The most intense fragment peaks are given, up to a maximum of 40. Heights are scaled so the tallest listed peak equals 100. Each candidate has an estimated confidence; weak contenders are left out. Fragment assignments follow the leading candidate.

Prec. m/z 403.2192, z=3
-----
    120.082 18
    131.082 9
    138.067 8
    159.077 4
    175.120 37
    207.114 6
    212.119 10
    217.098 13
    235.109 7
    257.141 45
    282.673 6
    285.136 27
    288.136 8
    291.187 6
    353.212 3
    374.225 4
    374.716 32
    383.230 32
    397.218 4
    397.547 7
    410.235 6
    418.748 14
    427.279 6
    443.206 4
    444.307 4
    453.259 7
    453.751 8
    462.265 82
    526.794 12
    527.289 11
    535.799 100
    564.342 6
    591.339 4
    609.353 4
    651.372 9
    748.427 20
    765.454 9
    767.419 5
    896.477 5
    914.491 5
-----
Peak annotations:
120.082	imm F
131.082	internal SA-CO
159.077	internal SA
175.120	y1
207.114	internal FS-CO
217.098	internal FS-H2O
235.109	internal FS
257.141	a2
282.673	y4-NH3++
285.136	b2
291.187	y4++
374.225	y6-H2O++
374.716	y6-NH3++
383.230	y6++
397.218	precursor-H2O+++
397.547	precursor-NH3+++
410.235	y7-NH3++
418.748	y7++
427.279	y3-NH3
443.206	b4
444.307	y3
453.259	y8-H2O++
453.751	y8-NH3++
462.265	y8++
526.794	y9-H2O++
527.289	y9-NH3++
535.799	y9++
564.342	y4-NH3
591.339	internal PSHIR
651.372	y5-NH3
748.427	y6-NH3
765.454	y6
Leading candidate: HFSAPSHIRR, probability 99%
Chemical formula: C53H82N20O13; Calculated mass: 1206.6370 Da; Bond coverage: 7 of 9; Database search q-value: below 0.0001; From protein: 60S ribosomal protein L26 (LOC113505833, A0A7E5WUF4); Organism: Trichoplusia ni; Order taken from the database: P5-S6, I8-R9

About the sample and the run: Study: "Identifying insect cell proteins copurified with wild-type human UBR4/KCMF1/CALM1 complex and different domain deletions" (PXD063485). The analysed material came from Trichoplusia ni. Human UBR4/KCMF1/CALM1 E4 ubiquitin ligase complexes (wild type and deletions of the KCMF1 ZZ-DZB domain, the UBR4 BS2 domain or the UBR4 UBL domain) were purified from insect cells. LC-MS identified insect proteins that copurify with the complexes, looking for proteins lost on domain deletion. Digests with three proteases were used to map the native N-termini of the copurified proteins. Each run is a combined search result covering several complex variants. Experimental condition: strain: High Five cells; material: purified recombinant human UBR4/KCMF1/CALM1 complex with copurified insect proteins; extract: HisTrap affinity and size-exclusion purification. The proteins were cleaved with trypsin. Measured on Orbitrap Exploris 480 (HCD).